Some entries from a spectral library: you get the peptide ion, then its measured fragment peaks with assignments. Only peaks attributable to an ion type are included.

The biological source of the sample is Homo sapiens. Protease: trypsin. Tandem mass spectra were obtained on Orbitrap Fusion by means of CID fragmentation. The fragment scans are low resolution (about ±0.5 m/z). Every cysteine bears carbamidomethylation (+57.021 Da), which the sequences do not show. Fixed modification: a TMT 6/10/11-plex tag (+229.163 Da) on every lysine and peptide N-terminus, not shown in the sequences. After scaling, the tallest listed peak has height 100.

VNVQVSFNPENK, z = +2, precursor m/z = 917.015
376.34 , 39.9 y1
443.17 , 19.6 b2
542.33 , 30.9 b3
670.52 , 74.1 b4
716.40 , 78.4 y4
717.59 , 17.6 y4+i
769.45 , 25.2 b5
830.43 , 25.3 y5
908.38 , 100.0 precursor-H2O^2
977.49 , 17.6 y6
985.55 , 25.3 b7-H2O
1047.48 , 18.8 y7-NH3
1064.60 , 69.9 y7
1065.57 , 38.8 y7+i
1117.67 , 59.8 b8
1163.75 , 21.6 y8
1291.75 , 59.8 y9
1292.75 , 28.9 y9+i
1343.83 , 24.9 b10
1504.78 , 21.8 y11
1505.90 , 17.6 y11+i
Certainty: 99%

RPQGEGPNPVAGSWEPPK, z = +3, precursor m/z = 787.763
285.82 , 6.4 y3^2
376.22 , 29.8 y1
377.20 , 3.7 y1+i
386.28 , 5.3 b1
473.39 , 11.9 y2
533.30 , 8.0 b8^2
570.41 , 55.6 y3
571.33 , 10.9 y3+i
582.31 , 3.6 b9^2
631.51 , 17.1 b10^2
667.05 , 13.8 b11^2
681.42 , 9.0 y4-H2O
695.74 , 12.6 b12^2
699.47 , 9.4 y4
739.15 , 20.0 b13^2
823.04 , 5.9 b14-H2O^2
832.25 , 10.7 b14^2
885.48 , 4.1 y5
887.53 , 4.9 b15-H2O^2
896.67 , 100.0 b15^2
988.74 , 3.7 y17^2
1029.56 , 11.5 y7
1030.44 , 4.9 y7+i
1065.54 , 5.7 b8
Certainty: 99%

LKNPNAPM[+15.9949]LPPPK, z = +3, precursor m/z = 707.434
473.43 , 13.2 y2
513.16 , 15.4 y7^2
548.71 , 27.7 y8^2 or b6^2
570.52 , 18.8 y3
597.68 , 9.3 b7^2
667.48 , 100.0 y4
668.42 , 25.6 y4+i
727.30 , 44.1 b9^2
780.53 , 11.7 y5
1096.79 , 13.0 b6
Certainty: 99%

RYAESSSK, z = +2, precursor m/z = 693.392
376.29 , 21.3 y1
386.25 , 40.0 b1
463.36 , 22.9 y2
550.27 , 22.7 y3
637.40 , 100.0 y4
638.39 , 23.2 y4+i
684.29 , 81.1 precursor-H2O^2
749.44 , 65.7 b4
750.34 , 16.2 b4+i
837.40 , 21.2 y6
1000.50 , 47.7 y7
1001.49 , 25.6 y7+i
Certainty: 99%